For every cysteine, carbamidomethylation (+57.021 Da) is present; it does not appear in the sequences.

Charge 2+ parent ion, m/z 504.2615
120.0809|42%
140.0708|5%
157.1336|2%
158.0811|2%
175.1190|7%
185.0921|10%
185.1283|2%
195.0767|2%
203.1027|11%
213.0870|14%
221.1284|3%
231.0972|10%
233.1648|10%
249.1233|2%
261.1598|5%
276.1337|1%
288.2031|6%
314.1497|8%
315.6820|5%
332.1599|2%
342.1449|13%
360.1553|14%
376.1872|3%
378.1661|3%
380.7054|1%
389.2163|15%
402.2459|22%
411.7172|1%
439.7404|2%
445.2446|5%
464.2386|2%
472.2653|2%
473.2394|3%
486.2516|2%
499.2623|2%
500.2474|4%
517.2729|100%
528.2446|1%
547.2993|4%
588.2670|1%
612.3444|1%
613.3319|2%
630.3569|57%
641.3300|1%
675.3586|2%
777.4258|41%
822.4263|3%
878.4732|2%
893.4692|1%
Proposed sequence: ETFLDNLR (99%)
Modifications: none | Monoisotopic mass: 1006.5084 Da | Error: +0.1 ppm | Share of listed intensity explained: 84% | Backbone bonds with an ion: 7 of 7
Fragment matches:
- 175.1190: y1+
- 288.2031: y2+
- 402.2459: y3+
- 517.2729: y4+
- 630.3569: y5+
- 315.6820: y5++
- 777.4258: y6+
- 389.2163: y6++
- 878.4732: y7+
- 439.7404: y7++
- 231.0972: b2+
- 378.1661: b3+
- 499.2623: y4-H2O+
- 500.2474: y4-NH3+
- 612.3444: y5-H2O+
- 613.3319: y5-NH3+
- 380.7054: y6-NH3++
- 213.0870: b2-H2O+
- 360.1553: b3-H2O+
- 473.2394: b4-H2O+
- 588.2670: b5-H2O+
- 203.1027: a2+
- 221.1284: internal TF-CO
- 233.1648: internal FL-CO
- 249.1233: internal TF
- 261.1598: internal FL
- 376.1872: internal FLD
- 120.0809: imm F

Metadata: Precursors were fragmented using HCD. The peptides are synthetic standards.